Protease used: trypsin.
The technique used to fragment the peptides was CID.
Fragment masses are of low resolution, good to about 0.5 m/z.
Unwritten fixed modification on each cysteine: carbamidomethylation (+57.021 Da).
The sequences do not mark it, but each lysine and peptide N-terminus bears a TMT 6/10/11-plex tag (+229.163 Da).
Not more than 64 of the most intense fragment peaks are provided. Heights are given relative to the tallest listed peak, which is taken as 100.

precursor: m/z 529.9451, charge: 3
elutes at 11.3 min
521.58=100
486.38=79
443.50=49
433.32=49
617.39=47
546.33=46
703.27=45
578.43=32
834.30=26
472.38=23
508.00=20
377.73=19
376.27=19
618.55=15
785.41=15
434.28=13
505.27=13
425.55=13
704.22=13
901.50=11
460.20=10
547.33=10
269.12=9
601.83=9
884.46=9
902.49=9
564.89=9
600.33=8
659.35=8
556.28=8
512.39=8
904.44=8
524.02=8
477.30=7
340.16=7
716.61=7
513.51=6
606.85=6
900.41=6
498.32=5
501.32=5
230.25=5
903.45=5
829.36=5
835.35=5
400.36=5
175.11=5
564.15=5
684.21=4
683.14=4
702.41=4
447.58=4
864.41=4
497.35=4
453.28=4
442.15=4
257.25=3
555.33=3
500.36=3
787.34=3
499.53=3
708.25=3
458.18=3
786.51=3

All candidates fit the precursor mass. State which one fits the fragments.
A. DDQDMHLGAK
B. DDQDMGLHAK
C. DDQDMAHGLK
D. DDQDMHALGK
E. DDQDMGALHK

Answer D: DDQDMHALGK.

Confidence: 99%
Labelled peaks: y1 376.27, y2 433.32, y3 546.33, y4 617.39, y5 2+ 377.73, y6 2+ 443.50, y8 2+ 564.89, b2 460.20, b4 703.27, b5 834.30, b6 2+ 486.38, b7 2+ 521.58, b8 2+ 578.43, b9 2+ 606.85, y4-NH3 600.33, b2-H2O 442.15, y8-NH3 2+ or y8-H2O 2+ 556.28, y2 iso1 434.28, y3 iso1 547.33, y4 iso1 618.55, b4 iso1 704.22, b5 iso1 835.35